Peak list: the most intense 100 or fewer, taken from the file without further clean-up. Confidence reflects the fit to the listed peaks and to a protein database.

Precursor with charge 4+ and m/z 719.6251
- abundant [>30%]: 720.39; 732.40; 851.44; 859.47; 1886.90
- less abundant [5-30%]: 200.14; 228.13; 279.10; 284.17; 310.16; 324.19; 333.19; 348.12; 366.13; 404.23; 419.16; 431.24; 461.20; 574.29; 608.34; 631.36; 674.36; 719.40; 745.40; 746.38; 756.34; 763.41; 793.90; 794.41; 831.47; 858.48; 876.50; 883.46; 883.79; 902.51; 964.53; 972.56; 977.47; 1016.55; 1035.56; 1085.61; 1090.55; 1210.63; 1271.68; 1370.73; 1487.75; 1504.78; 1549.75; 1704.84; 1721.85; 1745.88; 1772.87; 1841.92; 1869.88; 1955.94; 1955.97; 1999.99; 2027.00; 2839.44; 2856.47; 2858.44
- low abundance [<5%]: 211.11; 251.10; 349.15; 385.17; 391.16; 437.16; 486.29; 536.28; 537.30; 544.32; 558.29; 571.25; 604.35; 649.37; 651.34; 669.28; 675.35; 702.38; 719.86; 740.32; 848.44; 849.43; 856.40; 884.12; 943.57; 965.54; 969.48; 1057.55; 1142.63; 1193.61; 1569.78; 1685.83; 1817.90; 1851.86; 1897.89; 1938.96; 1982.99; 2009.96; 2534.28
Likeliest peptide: QVIVDHALINGESEK[Biotin]NAVTSIFHK
Match probability: 90%
Runners-up: none
Modified residues: biotinylation on K15
Formula: C127H203N35O39S
Theoretical neutral mass: 2874.4698 Da
Mass error: +0.5 ppm
Cleavages seen: 15 of 23
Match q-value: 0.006
Residues the ladder does not order: Q1-V2, I3-A7, G11-E12, S13-E14, H23-K24
Peak annotations:
200.14	a2
211.11	b2-NH3
228.13	b2
284.17	y2
324.19	b3-NH3
431.24	y3
486.29	b9-H2O(2+)
537.30	b5-H2O
544.32	y4
571.25	internal SEK[Biotin]
631.36	y5
674.36	b6-H2O
675.35	b6-NH3
732.40	y6
745.40	b7-H2O
746.38	b7-NH3
763.41	b7
793.90	y12(2+)
831.47	y7
849.43	y13-H2O(2+)
858.48	b8-H2O
859.47	b8-NH3
876.50	b8
883.46	y22(3+)
883.79	y22(3+) iso1
902.51	y8
972.56	b9-NH3
1016.55	y9
1085.61	b10-H2O
1142.63	b11-H2O
1271.68	b12-H2O
1370.73	y10
1487.75	b14-H2O
1569.78	y12-NH3
1772.87	y14
1841.92	b15-H2O
1869.88	y15-NH3
1886.90	y15
1955.97	b16-H2O
1982.99	y16-NH3
1999.99	y16
2027.00	b17-H2O

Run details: The specimen is from Arabidopsis thaliana. Conditions of this sample: strain: Col-0; material: root; treatment: biotin 150 µM, 1 h; extract: streptavidin pull-down of biotinylated proteins. Digestion: trypsin. Instrument used: Q Exactive HF. Peaks come from MaxQuant's processed lists, in which most multiply charged fragments are given as 1+.